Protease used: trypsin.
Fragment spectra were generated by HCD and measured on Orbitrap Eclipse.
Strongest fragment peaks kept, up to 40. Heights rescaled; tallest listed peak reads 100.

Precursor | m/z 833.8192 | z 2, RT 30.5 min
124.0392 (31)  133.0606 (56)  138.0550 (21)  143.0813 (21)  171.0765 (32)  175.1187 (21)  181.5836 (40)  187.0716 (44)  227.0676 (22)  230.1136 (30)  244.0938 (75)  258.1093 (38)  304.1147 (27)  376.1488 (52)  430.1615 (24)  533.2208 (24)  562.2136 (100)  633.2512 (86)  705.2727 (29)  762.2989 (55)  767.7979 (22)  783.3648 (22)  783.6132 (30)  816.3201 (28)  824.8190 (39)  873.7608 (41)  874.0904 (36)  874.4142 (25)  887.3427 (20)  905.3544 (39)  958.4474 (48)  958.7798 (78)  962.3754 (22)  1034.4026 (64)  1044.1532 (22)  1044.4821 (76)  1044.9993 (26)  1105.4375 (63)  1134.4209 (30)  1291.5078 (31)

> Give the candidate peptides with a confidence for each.
TSDTQGDEAEAGEGGEN
Conf.: 99%

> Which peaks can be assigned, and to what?
* 133.0606 = y1
* 171.0765 = b2-H2O
* 187.0716 = internal GE
* 230.1136 = internal TQ
* 244.0938 = y2-H2O
* 258.1093 = internal EAG
* 304.1147 = b3
* 376.1488 = y4
* 430.1615 = internal QGDE
* 533.2208 = b5
* 562.2136 = y6
* 633.2512 = y7
* 705.2727 = b7
* 762.2989 = y8
* 816.3201 = b8-H2O
* 824.8190 = precursor-H2O++
* 887.3427 = b9-H2O
* 905.3544 = b9
* 962.3754 = y10
* 1034.4026 = b10
* 1105.4375 = b11
* 1134.4209 = y12
* 1291.5078 = b13

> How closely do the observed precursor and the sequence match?
The deviation from the calculated m/z of 833.8192 is 0.0 ppm.

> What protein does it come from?
14-3-3 protein zeta/delta (YWHAZ, P63104), residues 229 to 245.